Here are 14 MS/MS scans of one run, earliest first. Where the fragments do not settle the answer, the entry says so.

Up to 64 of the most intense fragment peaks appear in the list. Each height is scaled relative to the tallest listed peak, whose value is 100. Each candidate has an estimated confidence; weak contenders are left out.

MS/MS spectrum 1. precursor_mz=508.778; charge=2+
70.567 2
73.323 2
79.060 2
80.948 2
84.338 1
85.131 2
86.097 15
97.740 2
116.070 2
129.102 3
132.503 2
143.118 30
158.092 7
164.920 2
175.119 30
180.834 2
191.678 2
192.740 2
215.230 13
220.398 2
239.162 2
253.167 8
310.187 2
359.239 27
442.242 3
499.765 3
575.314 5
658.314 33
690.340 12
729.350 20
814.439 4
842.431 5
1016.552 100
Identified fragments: y1 +R 175.119, y3 +AL 359.239, y5 +TD 575.314, y6 +D 690.340, b3 +[Carbamidomethyl]-IRD 442.242, b5 +TD 658.314, b6 +A 729.350, b7 +L 842.431, y1-NH3 158.092, b2-NH3 310.187, a1 143.118, a7 814.439, parent 1016.552, immonium L/I 86.097
Best candidate: [Carbamidomethyl]-IRDTDALR, probability 65% or something else, probability 35%
Precursor neutral mass: 1015.541 Da

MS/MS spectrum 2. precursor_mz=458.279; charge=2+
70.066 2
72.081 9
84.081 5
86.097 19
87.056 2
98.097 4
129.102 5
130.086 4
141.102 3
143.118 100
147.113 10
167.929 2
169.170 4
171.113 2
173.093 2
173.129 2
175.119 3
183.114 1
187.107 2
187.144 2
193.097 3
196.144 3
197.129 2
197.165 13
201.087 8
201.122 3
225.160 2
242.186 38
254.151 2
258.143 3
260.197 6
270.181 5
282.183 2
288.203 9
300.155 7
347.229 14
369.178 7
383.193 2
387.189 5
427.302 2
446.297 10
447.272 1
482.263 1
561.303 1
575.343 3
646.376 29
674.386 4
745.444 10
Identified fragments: y1 +K 147.113, y2 +L 260.197, y3 +S 347.229, y4 +V 446.297, y5 +E 575.343, y6 +A 646.376, y7 +V 745.444, b1 +[Carbamidomethyl]-L 171.113, b2 +V 270.181, y1-H2O 129.102, y1-NH3 130.086, a1 143.118, a2 242.186, internal-AE-CO 173.093, internal-SL-CO 173.129, internal-SL-H2O 183.114, internal-VS 187.107, internal-AE 201.087, internal-SL 201.122, internal-VAE 300.155, internal-AEVS 387.189, immonium V 72.081, immonium K-NH3 84.081, immonium L/I 86.097
Best candidate: [Carbamidomethyl]-LVAEVSLK, probability 90%
Explained intensity: 78%
Protein's organism: Mus musculus
Precursor neutral mass: 914.543 Da
Order taken from the database: none

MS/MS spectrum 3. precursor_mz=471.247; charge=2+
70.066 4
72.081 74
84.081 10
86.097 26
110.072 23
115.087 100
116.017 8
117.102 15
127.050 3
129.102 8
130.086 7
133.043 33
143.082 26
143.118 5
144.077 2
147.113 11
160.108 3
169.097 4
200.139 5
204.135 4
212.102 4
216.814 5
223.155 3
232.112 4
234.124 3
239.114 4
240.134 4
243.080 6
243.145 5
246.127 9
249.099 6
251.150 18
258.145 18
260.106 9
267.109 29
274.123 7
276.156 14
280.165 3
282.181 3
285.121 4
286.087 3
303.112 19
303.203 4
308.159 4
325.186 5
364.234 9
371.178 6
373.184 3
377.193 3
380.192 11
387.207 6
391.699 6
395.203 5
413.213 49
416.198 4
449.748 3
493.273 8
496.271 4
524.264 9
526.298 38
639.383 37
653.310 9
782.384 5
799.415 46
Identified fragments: y1 +K 147.113, y2 +E 276.156, y3 +H 413.213, y4 +L 526.298, y5 +L 639.383, y6 +C[Carbamidomethyl] 799.415, b1 +[Carbamyl]-V 143.082, b2 +C[Carbamidomethyl] 303.112, b3 +L 416.198, y1-H2O 129.102, y1-NH3 130.086, y2-H2O 258.145, y3-H2O 395.203, y6-NH3 782.384, y6-NH3^2+ 391.699, a1 115.087, internal-LH-CO 223.155, internal-HE-CO 239.114, internal-C[Carbamidomethyl]L-CO 246.127, internal-HE-H2O 249.099, internal-LH 251.150, internal-HE 267.109, internal-C[Carbamidomethyl]L 274.123, internal-LLH 364.234, internal-LHE 380.192, internal-C[Carbamidomethyl]LL 387.207, internal-C[Carbamidomethyl]LLH 524.264, immonium V 72.081, immonium K-NH3 84.081, immonium L/I 86.097, immonium H 110.072, immonium C(cam) 133.043
Best candidate: [Carbamyl]-VC[Carbamidomethyl]LLHEK, probability 85% or something else, probability 15%
Explained intensity: 81%
Protein's organism: Mus musculus
Precursor neutral mass: 940.479 Da
Order taken from the database: none

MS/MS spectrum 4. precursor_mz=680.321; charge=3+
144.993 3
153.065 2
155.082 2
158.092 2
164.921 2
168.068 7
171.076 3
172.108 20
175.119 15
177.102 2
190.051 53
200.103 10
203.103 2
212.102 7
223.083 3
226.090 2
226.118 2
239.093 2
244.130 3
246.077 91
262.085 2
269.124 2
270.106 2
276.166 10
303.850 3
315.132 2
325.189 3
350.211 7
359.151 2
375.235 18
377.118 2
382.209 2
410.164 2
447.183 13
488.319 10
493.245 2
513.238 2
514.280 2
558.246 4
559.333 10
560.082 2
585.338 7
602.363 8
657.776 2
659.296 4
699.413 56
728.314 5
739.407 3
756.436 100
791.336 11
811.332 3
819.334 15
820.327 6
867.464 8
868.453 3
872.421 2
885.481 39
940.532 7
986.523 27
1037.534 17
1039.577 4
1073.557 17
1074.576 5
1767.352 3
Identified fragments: y1 +R 175.119, y2 +T 276.166, y3 +V 375.235, y4 +L 488.319, y5 +N 602.363, y6 +P 699.413, y6^2+ 350.211, y7 +G 756.436, y8 +E 885.481, y9 +T 986.523, y10 +S 1073.557, b2 +[Carbamidomethyl]-AA 200.103, b3 +D 315.132, b5 +KD 558.246, b6 +T 659.296, b7 +C[Carbamidomethyl] 819.334, b7^2+ 410.164, y1-NH3 158.092, y5-NH3 585.338, y7-NH3 739.407, y8-H2O 867.464, y8-NH3 868.453, a2 172.108, a7 791.336, internal-GP 155.082, internal-PN 212.102, internal-DK 244.130, internal-TC[Carbamidomethyl] 262.085, internal-GPN 269.124, internal-PNL 325.189, internal-GPNL 382.209
Best candidate: [Carbamidomethyl]-AADKDTC[Carbamidomethyl]FSTEGPNLVTR, probability 75% or something else, probability 25%
Precursor neutral mass: 2037.941 Da

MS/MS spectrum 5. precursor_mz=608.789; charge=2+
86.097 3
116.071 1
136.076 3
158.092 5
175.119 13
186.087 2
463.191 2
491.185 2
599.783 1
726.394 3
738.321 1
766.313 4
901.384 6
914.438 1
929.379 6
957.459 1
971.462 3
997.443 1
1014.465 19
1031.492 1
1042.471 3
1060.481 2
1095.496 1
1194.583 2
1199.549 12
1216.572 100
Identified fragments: y1 +R 175.119, y5 726.394, y8 +GPE[Cation:Na] 1031.492, b2 +NA 186.087, b5 +GPE[Cation:Na] 491.185, b7 +FQ 766.313, b8 +Y 929.379, y8-NH3 1014.465, a2 158.092, a5 463.191, a7 738.321, a8 901.384, parent-H2O^2+ 599.783, parent 1216.572, immonium L/I 86.097, immonium Y 136.076
Best candidate: NAGPEFQYIR, carrying a sodium ion in place of a proton (+21.982 Da) at an undetermined site, probability 90%
Protein's organism: Mus musculus
Precursor neutral mass: 1215.563 Da

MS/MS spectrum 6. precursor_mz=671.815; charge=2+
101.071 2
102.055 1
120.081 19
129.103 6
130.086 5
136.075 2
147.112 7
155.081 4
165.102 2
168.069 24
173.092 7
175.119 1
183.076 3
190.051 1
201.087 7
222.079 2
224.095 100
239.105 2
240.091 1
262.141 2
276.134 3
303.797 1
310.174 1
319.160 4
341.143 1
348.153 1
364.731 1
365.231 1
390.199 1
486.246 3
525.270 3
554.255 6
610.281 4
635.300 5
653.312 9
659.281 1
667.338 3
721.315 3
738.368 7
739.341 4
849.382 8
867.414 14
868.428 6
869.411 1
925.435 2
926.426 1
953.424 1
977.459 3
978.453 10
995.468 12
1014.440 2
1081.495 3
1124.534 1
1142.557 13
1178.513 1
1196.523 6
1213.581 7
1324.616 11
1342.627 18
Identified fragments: -
Best candidate: unidentified
Precursor neutral mass: 1341.615 Da

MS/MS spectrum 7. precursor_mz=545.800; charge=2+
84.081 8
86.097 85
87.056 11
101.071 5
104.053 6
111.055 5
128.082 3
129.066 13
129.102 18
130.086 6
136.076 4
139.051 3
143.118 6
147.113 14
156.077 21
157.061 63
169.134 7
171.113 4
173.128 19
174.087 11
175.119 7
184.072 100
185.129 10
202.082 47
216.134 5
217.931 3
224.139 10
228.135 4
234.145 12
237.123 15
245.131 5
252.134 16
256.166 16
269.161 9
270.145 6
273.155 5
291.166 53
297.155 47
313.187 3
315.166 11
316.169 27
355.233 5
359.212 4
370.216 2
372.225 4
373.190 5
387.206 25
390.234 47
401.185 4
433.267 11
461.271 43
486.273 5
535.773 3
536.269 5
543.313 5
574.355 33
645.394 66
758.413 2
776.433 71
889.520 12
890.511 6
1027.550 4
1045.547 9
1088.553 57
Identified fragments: y1 +K 147.113, y2 +S 234.145, y3 +G 291.166, y4 +V 390.234, y5 +A 461.271, y6 +L 574.355, y7 +A 645.394, y8 +M 776.433, y9 +I 889.520, b2 +[Carbamidomethyl]-GS 202.082, b3 +I 315.166, y1-H2O 129.102, y1-NH3 130.086, y2-H2O 216.134, y3-H2O 273.155, y4-H2O 372.225, b2-H2O 184.072, b3-H2O 297.155, a1 87.056, a2 174.087, internal-AV-CO 143.118, internal-AV 171.113, internal-AL 185.129, internal-AVG 228.135, internal-IM 245.131, internal-ALA 256.166, internal-IMA 316.169, internal-ALAV 355.233, internal-MALA 387.206, immonium K-NH3 84.081, immonium L/I 86.097, immonium M 104.053
Best candidate: [Carbamidomethyl]-GSIMALAVGSK, probability 65% or something else, probability 35%
Precursor neutral mass: 1089.585 Da

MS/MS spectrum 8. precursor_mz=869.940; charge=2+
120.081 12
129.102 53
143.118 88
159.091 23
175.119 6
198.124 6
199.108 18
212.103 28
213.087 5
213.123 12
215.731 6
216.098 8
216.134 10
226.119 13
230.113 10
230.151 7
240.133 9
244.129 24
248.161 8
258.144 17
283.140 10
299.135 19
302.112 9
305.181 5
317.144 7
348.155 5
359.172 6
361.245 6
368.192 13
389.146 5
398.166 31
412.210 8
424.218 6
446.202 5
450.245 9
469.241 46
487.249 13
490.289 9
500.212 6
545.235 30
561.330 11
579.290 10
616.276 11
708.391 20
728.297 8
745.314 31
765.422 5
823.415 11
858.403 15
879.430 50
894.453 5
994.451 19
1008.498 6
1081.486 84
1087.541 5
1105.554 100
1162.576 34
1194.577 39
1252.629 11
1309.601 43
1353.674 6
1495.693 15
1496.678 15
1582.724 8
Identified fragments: y2 +TK 248.161, y3 +I 361.245, y4 +E 490.289, y5 +A 561.330, y6 +F 708.391, y7 +D 823.415, y7^2+ 412.210, y8 +A 894.453, y9 +N 1008.498, y10 +P 1105.554, y11 +F 1252.629, y12 +T 1353.674, b2 +[Carbamidomethyl]-LS 258.144, b4 +QT 487.249, y1-H2O 129.102, y10-H2O 1087.541, b2-H2O 240.133, b3-H2O 368.192, b4-H2O 469.241, a1 143.118, a2 230.151, internal-PNA 283.140, internal-SQT-H2O 299.135, internal-SQT 317.144, internal-FAE 348.155, internal-FPN 359.172, internal-PNAD 398.166, internal-PNADF 545.235, internal-PNADFA 616.276, immonium F 120.081
Best candidate: [Carbamidomethyl]-LSQTFPNADFAEITK, probability 70% or something else, probability 30%
Precursor neutral mass: 1737.865 Da

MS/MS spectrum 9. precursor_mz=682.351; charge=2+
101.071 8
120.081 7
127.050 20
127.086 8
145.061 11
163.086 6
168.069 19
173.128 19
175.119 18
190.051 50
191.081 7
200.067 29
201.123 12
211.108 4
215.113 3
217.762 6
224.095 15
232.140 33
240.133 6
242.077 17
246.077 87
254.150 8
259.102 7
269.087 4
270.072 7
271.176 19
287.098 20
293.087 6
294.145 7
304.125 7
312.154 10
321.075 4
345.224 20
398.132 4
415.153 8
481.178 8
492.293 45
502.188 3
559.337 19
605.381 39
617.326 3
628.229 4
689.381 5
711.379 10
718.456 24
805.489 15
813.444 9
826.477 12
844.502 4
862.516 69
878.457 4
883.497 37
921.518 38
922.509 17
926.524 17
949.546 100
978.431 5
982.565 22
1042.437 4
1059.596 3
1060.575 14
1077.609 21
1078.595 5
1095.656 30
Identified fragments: y1 +R 175.119, y2 +G 232.140, y3 +I 345.224, y4 +F 492.293, y5 +L 605.381, y6 +L 718.456, y7 +S 805.489, y8 +G 862.516, y9 +S 949.546, y10 +Q 1077.609, b2 +[Carbamidomethyl]-DN 287.098, b3 +Q 415.153, b4 +S 502.188, y2-NH3 215.113, y8-H2O 844.502, y10-H2O 1059.596, y10-NH3 1060.575, b2-H2O 269.087, b2-NH3 270.072, b3-NH3 398.132, b6-H2O 628.229, a1 145.061, a2 259.102, internal-SL-CO 173.128, internal-SL 201.123, immonium Q 101.071, immonium F 120.081
Best candidate: [Carbamidomethyl]-DNQSGSLLFIGR, probability 55% or D[Carbamidomethyl]NQSGSLLFIGR, probability 10% or something else, probability 35%
Precursor neutral mass: 1362.687 Da

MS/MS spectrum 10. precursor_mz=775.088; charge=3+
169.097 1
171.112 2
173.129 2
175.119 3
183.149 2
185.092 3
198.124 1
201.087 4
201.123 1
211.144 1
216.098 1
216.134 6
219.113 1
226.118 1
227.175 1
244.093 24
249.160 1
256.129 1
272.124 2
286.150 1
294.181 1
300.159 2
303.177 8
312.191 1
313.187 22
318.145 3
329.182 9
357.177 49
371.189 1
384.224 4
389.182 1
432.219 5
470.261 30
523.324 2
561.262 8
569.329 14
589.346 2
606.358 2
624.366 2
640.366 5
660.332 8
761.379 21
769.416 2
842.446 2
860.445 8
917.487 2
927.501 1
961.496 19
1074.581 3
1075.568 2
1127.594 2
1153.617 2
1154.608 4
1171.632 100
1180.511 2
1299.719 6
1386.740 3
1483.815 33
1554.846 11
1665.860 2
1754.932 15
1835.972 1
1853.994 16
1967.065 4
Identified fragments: y1 +R 175.119, y2 +Q 303.177, y3 +E 432.219, y4 +E 561.262, y5 +V 660.332, y6 +T 761.379, y7 +V 860.445, y8 +T 961.496, y9 +I 1074.581, y10 +P 1171.632, y11 +K 1299.719, y13 +PS 1483.815, y14 +A 1554.846, y15^2+ +E 842.446, y16 +A 1754.932, y17 +V 1853.994, y17^2+ 927.501, y18 +L 1967.065, b2 +[Carbamyl]-AE 244.093, b3 +L 357.177, b4 +L 470.261, b5 +V 569.329, b6 +A 640.366, y2-NH3 286.150, y10-H2O 1153.617, y10-NH3 1154.608, y17-H2O 1835.972, a2 216.098, a3 329.182, internal-AP 169.097, internal-VA 171.112, internal-TV-CO 173.129, internal-PI-CO 183.149, internal-PS 185.092, internal-SK-H2O 198.124, internal-AE 201.087, internal-TV 201.123, internal-PI 211.144, internal-SK 216.134, internal-LL 227.175, internal-APS 256.129, internal-AEA 272.124, internal-PIT-H2O 294.181, internal-PIT 312.191, internal-PSK 313.187, internal-VAEA 371.189, internal-APSK 384.224, internal-PSKPI 523.324
Best candidate: [Carbamyl]-AELLVAEAPSKPITVTVEEQR, probability 90%
Explained intensity: 94%
Protein's organism: Mus musculus
Precursor neutral mass: 2322.242 Da
Order taken from the database: A1-E2, P9-S10

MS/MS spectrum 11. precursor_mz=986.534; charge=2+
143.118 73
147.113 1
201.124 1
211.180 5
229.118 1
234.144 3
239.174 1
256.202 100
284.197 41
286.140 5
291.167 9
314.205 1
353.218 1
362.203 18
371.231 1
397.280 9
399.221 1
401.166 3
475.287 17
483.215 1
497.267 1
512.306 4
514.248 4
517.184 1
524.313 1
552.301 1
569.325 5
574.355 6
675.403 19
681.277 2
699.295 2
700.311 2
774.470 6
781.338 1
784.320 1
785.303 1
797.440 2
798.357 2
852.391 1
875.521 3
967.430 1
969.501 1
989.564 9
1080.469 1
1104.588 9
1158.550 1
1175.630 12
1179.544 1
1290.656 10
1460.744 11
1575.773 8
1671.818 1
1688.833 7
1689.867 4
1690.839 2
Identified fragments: y1 +K 147.113, y2 +S 234.144, y3 +G 291.167, y4 +A 362.203, y5 +I 475.287, y6 +V 574.355, y7 +T 675.403, y8 +V 774.470, y9 +T 875.521, y10 +N 989.564, y11 +D 1104.588, y12 +A 1175.630, y13 +D 1290.656, y16 +DGL 1575.773, b2 +[Carbamidomethyl]-II 284.197, b3 +L 397.280, b4 +D 512.306, b5 +G 569.325, b7 +LD 797.440, a1 143.118, a2 256.202, internal-TV 201.124, internal-LD 229.118, internal-LDG 286.140, internal-TVI 314.205, internal-ILDG 399.221, internal-DGLD 401.166
Best candidate: [Carbamidomethyl]-IILDGLDADNTVTVIAGSK, probability 65% or something else, probability 35%
Precursor neutral mass: 1971.053 Da

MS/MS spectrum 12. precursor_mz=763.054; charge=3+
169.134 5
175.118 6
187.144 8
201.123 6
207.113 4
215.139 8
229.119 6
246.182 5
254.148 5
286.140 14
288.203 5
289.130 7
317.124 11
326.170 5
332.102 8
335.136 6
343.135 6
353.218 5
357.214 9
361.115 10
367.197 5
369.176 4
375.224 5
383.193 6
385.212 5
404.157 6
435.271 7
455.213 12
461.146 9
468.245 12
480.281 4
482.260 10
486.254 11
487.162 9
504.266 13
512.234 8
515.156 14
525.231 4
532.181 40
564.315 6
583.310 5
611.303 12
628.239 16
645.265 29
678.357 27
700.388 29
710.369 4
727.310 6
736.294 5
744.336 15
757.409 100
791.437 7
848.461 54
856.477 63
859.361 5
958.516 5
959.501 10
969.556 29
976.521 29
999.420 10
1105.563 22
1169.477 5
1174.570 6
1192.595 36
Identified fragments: y2 +VK 246.182, y3 +E 375.224, y4 +E 504.266, y6 +PV 700.388, y7 +G 757.409, y8 +V 856.477, y9 +L 969.556, b3 +[Carbamidomethyl]-GGC[Carbamidomethyl] 332.102, b4 +E 461.146, b5 +A 532.181, b6 +I 645.265, b7 +V 744.336, b8 +D 859.361, y3-H2O 357.214, y4-H2O 486.254, b10-H2O 999.420, internal-SL 201.123, internal-VE 229.119, internal-VGP 254.148, internal-PVE 326.170, internal-VGPV 353.218, internal-C[Carbamidomethyl]EA 361.115, internal-GPVE 383.193, internal-PVEE 455.213
Best candidate: [Carbamidomethyl]-GGC[Carbamidomethyl]EAIVDTGTSLLVGPVEEVK, probability 70% or something else, probability 30%
Precursor neutral mass: 2286.140 Da

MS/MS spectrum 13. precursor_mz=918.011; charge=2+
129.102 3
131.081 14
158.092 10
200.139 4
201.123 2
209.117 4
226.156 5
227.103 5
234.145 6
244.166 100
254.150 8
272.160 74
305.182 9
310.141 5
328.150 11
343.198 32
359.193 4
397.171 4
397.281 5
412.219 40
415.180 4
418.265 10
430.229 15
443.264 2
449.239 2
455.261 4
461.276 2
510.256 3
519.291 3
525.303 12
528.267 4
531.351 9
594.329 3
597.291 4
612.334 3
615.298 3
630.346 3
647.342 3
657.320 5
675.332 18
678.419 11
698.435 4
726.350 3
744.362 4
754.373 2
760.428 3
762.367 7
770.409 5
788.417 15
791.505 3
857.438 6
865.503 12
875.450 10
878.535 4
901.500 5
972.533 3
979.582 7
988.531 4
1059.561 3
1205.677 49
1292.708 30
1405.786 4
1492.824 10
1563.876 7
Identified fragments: y2 +SK 234.145, y3 +A 305.182, y4 +I 418.265, y5 +I 531.351, y6 +F 678.419, y7 +L 791.505, y8 +S 878.535, y9 +T 979.582, y11 +PE 1205.677, y12 +S 1292.708, y13 +L 1405.786, y14 +S 1492.824, y15 +A 1563.876, b2 +[Carbamidomethyl]-TL 272.160, b3 +A 343.198, b4 +S 430.229, b6 +LS 630.346, y1-H2O 129.102, b2-H2O 254.150, b4-H2O 412.219, b5-H2O 525.303, b6-H2O 612.334, a1 131.081, a2 244.166, internal-SL 201.123, internal-PE 227.103, internal-PET-H2O 310.141, internal-PET 328.150, internal-ASLS 359.193, internal-SPET 415.180, internal-TSLF 449.239, internal-SLFI 461.276, internal-PETSL 528.267, internal-PETSLF 675.332
Best candidate: [Carbamidomethyl]-TLASLSPETSLFIIASK, probability 75% or something else, probability 25%
Precursor neutral mass: 1834.007 Da

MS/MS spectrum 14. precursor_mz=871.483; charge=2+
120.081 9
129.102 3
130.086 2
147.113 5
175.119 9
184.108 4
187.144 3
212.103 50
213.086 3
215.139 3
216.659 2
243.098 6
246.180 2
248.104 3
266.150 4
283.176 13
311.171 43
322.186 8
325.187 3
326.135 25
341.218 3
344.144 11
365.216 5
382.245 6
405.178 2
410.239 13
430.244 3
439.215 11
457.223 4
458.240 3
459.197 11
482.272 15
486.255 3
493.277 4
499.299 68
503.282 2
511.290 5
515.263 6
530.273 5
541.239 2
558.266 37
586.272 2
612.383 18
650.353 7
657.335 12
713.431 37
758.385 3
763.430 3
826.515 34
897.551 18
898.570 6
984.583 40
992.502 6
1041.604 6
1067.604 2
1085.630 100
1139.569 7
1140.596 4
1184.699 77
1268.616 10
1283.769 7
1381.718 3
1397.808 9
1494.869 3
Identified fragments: y1 +R 175.119, y4 +PNI 499.299, y5 +L 612.383, y6 +T 713.431, y7 +I 826.515, y8 +A 897.551, y9 +S 984.583, y10 +T 1085.630, y11 +V 1184.699, y12 +V 1283.769, y13 +N 1397.808, y14 +P 1494.869, b2 +[Carbamyl]-GF 248.104, b4 +PN 459.197, b5 +V 558.266, b6 +V 657.335, b7 +T 758.385, y4-NH3 482.272, b5-NH3 541.239, a5 530.273, internal-PN-CO 184.108, internal-IT-CO 187.144, internal-PN 212.103, internal-IT 215.139, internal-PNV 311.171, internal-LPN 325.187, internal-PNVV 410.239, internal-FPNV 458.240, internal-PNVVT 511.290, immonium F 120.081
Best candidate: [Carbamyl]-GFPNVVTSAITLPNIR, probability 85% or something else, probability 15%
Explained intensity: 77%
Protein's organism: Mus musculus
Precursor neutral mass: 1740.951 Da
Order taken from the database: G1-F2, P13-I15

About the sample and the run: Taxonomy: Mus musculus. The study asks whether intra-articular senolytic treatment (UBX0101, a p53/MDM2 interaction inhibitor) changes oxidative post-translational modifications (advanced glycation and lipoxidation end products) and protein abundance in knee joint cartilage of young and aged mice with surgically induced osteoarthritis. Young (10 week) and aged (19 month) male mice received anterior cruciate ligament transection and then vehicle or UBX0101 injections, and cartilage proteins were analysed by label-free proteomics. The sample: strain: C57BL/6; material: knee joint cartilage; health: osteoarthritis (anterior cruciate ligament transection). The digestion used trypsin. Recorded on Q Exactive HF.